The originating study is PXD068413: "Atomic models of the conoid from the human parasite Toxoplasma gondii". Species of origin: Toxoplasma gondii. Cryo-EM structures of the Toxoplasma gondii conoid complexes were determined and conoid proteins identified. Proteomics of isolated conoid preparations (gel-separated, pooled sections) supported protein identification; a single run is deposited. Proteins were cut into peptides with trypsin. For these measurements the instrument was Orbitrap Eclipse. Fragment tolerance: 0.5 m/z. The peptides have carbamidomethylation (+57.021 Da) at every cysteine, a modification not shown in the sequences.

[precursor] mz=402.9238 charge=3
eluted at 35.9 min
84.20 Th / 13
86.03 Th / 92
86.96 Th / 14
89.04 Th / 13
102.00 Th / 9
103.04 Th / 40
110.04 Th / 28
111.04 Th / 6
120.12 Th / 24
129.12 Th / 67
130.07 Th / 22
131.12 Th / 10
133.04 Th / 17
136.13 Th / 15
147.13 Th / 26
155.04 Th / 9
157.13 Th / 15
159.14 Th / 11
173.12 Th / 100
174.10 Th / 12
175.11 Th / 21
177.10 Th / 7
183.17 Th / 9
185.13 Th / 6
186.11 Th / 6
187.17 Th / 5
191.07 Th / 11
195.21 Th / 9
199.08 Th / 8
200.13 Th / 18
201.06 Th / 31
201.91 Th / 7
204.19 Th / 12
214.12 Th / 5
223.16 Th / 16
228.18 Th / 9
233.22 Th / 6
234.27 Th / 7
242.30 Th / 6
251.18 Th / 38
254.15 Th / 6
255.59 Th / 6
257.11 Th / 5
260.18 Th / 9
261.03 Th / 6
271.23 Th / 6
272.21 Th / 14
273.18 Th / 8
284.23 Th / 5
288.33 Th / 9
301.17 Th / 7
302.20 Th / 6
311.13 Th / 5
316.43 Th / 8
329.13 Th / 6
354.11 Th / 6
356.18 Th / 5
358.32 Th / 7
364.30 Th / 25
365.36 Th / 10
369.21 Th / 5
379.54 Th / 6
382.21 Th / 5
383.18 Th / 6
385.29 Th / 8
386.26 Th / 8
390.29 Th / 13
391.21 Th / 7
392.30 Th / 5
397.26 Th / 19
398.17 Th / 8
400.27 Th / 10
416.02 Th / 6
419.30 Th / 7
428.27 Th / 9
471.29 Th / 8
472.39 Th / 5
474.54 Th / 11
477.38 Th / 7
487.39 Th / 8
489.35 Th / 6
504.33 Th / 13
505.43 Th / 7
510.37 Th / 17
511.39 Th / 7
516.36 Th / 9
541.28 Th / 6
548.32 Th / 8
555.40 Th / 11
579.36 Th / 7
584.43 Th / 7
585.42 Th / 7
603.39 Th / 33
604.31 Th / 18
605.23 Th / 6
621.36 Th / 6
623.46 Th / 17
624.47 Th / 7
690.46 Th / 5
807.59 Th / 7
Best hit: AKAEALLLHLK
Confidence: near certain, 99%
Modified residues: none
Formula: C56H99N15O14
Precursor mass error: -0.0 ppm
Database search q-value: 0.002
Protein's organism: Toxoplasma gondii
Ion assignments: 86.03 [immonium L/I]; 129.12 [y1-H2O]; 201.06 [b4++]; 110.04 [immonium H]; 147.13 [y1]; 397.26 [y3]; 200.13 [b2]; 510.37 [y4]; 623.46 [y5]; 136.13 [b3++]; 504.33 [y9++]; 474.54 [b9++]; 400.27 [b4]; 260.18 [y2]; 183.17 [b2-NH3]; 471.29 [b5]; 511.39 [y4 M+1]; 807.59 [y7]; 624.47 [y5 M+1]; 584.43 [b6]; 271.23 [b3]; 254.15 [b3-NH3]; 383.18 [b4-NH3]; 382.21 [b4-H2O]